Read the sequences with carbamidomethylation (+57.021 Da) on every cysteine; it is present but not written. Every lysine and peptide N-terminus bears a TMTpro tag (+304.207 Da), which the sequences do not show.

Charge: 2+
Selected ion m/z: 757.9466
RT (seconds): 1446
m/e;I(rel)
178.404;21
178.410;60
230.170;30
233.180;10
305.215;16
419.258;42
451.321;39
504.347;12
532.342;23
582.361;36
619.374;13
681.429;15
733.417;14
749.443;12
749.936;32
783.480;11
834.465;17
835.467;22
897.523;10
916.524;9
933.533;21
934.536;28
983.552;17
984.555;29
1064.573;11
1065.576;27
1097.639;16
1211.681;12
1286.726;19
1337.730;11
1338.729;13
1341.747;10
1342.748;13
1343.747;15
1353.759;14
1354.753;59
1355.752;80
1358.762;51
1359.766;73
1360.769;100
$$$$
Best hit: NISNTVMK - 0.99
Elemental formula: C53[13C]14H117N13[15N]4O19S
Calculated mass: 1513.8783 Da
Precursor mass error: +0.2 ppm
Backbone bonds with an ion: 7 of 7
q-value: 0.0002
Residues the ladder does not order: none
Assigned peaks: 451.32 -> y1 | 582.36 -> y2 | 681.43 -> y3 | 983.55 -> y6 | 419.26 -> b1 | 532.34 -> b2 | 619.37 -> b3 | 733.42 -> b4 | 834.47 -> b5 | 933.53 -> b6 | 1064.57 -> b7 | 504.35 -> a2 | 305.22 -> intact tag

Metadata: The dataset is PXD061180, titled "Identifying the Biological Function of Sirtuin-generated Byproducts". The sample was prepared from Homo sapiens. Conditions of this sample: strain: HCT116; material: cell lysate; extract: soluble fraction after 48-58 °C heat gradient; multiplexed treatments: water control, O-acetyl-ADP-ribose, ADP-ribose, nicotinamide, NAD, AMP (1 mM each). Digestion: trypsin. Peptides were fragmented with HCD and the spectra were recorded on Orbitrap Fusion Lumos.